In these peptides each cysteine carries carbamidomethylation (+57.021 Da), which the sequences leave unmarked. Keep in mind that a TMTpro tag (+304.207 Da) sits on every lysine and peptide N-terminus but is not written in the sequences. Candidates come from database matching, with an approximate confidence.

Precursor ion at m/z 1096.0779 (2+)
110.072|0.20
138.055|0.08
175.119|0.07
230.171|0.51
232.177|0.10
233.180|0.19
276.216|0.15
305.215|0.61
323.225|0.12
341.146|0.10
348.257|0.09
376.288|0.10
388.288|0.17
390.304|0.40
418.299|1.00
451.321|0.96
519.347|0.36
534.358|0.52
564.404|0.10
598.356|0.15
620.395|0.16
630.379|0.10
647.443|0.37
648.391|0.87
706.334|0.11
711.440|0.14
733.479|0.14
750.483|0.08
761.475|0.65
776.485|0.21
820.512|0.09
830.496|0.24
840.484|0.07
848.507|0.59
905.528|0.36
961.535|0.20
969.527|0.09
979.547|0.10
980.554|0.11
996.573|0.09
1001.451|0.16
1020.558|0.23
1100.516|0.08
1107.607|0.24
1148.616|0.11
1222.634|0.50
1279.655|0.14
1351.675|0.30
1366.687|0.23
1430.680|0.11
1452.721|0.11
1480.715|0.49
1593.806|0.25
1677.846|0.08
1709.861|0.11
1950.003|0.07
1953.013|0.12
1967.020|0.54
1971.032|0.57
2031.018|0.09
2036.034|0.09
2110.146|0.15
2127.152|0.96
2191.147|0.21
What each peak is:
  451.321 y1 +K
  598.356 y2 +M(+15.99)
  711.440 y3 +L
  840.484 y4 +E
  969.527 y5 +E
  1430.680 y9
  418.299 b1 +L
  519.347 b2 +T
  648.391 b3 +E
  761.475 b4 +L
  848.507 b5 +S
  979.547 b6 +M
  1107.607 b7 +Q
  1222.634 b8 +D
  1351.675 b9 +E
  1480.715 b10 +E
  1593.806 b11 +L
  534.358 y2-CH4SO
  647.443 y3-CH4SO
  776.485 y4-CH4SO
  905.528 y5-CH4SO
  1020.558 y6-CH4SO
  1148.616 y7-CH4SO
  1279.655 y8-CH4SO
  1366.687 y9-CH4SO
  1709.861 y12-CH4SO
  630.379 b3-H2O
  830.496 b5-H2O
  961.535 b6-H2O
  390.304 a1
  620.395 a3
  733.479 a4
  820.512 a5
  1452.721 a10
  2191.147 prec
  305.215 tag ion
  980.554 b6 iso1
Assignment: LTELSMQDEELM(+15.99)K [high]
Mods: oxidation on M12
Formula: C81[13C]14H161N17[15N]4O32S2
Theoretical neutral mass: 2190.1409 Da
Error: +0.2 ppm
Backbone bonds with an ion: 12 of 12
From protein: Mitochondrial import inner membrane translocase subunit Tim10 (TIMM10, P62072)
Taxon: Homo sapiens
Observed mass: 2190.141 Da

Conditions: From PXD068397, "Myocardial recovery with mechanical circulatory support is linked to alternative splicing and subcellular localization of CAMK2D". The biological material was derived from Homo sapiens. Protease: trypsin. Data were collected on Q Exactive HF-X. Fragment m/z values are singly charged equivalents where a charge could be assigned, and as recorded otherwise.